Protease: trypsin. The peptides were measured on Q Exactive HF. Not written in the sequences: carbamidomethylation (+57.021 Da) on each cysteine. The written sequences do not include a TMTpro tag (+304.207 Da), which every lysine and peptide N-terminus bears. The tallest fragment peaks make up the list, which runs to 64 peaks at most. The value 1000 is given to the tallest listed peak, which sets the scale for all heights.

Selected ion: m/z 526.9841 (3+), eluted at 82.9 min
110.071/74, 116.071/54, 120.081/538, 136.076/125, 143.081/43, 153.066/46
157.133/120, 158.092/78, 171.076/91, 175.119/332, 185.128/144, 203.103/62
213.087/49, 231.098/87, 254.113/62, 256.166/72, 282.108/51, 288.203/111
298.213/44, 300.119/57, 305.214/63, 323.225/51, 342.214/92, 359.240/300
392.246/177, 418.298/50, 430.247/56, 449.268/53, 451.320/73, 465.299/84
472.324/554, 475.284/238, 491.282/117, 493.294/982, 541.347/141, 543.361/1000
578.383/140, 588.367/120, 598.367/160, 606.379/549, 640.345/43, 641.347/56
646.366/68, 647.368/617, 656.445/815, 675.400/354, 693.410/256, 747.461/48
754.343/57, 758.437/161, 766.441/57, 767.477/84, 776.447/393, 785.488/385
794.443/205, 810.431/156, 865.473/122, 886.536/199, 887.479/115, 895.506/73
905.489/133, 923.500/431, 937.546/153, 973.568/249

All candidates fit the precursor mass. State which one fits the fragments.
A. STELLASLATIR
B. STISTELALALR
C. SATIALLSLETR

STISTELALALR, labeled B.

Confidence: high
Identified fragments:
  175.119 y1
  288.203 y2
  359.240 y3
  472.324 y4
  543.361 y5
  656.445 y6
  785.488 y7
  886.536 y8
  973.568 y9
  392.246 b1
  493.294 b2
  606.379 b3
  693.410 b4
  923.500 b6
  158.092 y1-NH3
  342.214 y3-NH3
  767.477 y7-H2O
  475.284 b2-H2O
  588.367 b3-H2O
  675.400 b4-H2O
  776.447 b5-H2O
  905.489 b6-H2O
  465.299 a2
  578.383 a3
  895.506 a6
  157.133 internal LA-CO
  185.128 internal LA
  203.103 internal TE-CO
  213.087 internal TE-H2O
  231.098 internal TE
  256.166 internal ALA
  298.213 internal LAL
  305.214 intact tag